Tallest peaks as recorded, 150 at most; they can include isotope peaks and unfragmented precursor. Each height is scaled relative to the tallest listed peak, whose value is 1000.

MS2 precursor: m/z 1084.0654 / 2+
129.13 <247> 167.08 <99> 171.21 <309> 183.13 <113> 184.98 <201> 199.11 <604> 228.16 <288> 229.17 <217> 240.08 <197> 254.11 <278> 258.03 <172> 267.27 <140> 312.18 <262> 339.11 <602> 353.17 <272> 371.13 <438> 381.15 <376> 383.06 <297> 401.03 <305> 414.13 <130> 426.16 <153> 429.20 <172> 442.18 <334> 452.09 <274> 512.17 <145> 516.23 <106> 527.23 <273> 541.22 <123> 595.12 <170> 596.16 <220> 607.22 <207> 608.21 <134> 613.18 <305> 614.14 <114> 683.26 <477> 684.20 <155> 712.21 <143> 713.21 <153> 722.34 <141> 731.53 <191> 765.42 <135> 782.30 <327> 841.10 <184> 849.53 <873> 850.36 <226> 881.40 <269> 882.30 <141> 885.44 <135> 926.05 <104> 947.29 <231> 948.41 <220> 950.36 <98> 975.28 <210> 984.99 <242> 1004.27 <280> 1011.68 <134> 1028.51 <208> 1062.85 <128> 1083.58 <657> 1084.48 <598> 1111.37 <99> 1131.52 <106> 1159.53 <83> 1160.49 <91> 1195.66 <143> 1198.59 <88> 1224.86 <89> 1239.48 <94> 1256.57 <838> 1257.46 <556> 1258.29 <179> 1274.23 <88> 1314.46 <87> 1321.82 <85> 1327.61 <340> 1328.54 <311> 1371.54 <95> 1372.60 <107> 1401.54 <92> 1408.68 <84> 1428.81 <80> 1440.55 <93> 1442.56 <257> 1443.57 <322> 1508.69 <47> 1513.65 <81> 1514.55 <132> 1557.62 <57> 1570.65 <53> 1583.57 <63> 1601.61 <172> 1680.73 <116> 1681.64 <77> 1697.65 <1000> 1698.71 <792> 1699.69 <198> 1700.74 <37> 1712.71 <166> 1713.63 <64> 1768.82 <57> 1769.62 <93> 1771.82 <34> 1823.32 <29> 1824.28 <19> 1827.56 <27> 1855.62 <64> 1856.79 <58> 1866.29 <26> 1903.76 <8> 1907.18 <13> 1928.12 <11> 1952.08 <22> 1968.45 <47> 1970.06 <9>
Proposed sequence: VVISAPSADAPMFVVGVNHEK
P(correct): 99%
Modified residues: none
Precursor mass error: +0.9 ppm
Intensity explained: 44%
Backbone bonds with an ion: 14 of 20
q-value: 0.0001
Peaks accounted for: a2 = 171.21, b2 = 199.11, y2-H2O = 258.03, b3 = 312.18, a4 = 371.13, b4-H2O = 381.15, a5 = 442.18, y4 = 527.23, y6 = 683.26, y6 isotope = 684.20, y7-NH3 = 765.42, y7 = 782.30, y16++ = 849.53, y8 = 881.40, y8 isotope = 882.30, y19++ = 984.99, y9 = 1028.51, y10 = 1159.53, y11 = 1256.57, y11 isotope = 1257.46, y12 = 1327.61, y12 isotope = 1328.54, y13 = 1442.56, y14 = 1513.65, y15-NH3 = 1583.57, y16-NH3 = 1680.73, y16-NH3 isotope = 1681.64, y16 = 1697.65, y16 isotope = 1698.71, y17 = 1768.82

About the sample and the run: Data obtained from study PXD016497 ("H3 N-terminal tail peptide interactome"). The analysed material came from Xenopus laevis. Streptavidin beads carrying biotinylated H3.3 tail peptides incubated with interphase or mitotic egg extracts, washed, on-bead trypsin/LysC digestion, C18 StageTip desalting; RSLCnano nanoLC coupled to an Orbitrap Fusion Tribrid; Sequest HF search (Proteome Discoverer). The proteins underwent trypsin digestion. These are HCD spectra. Fragment tolerance: 0.5 m/z.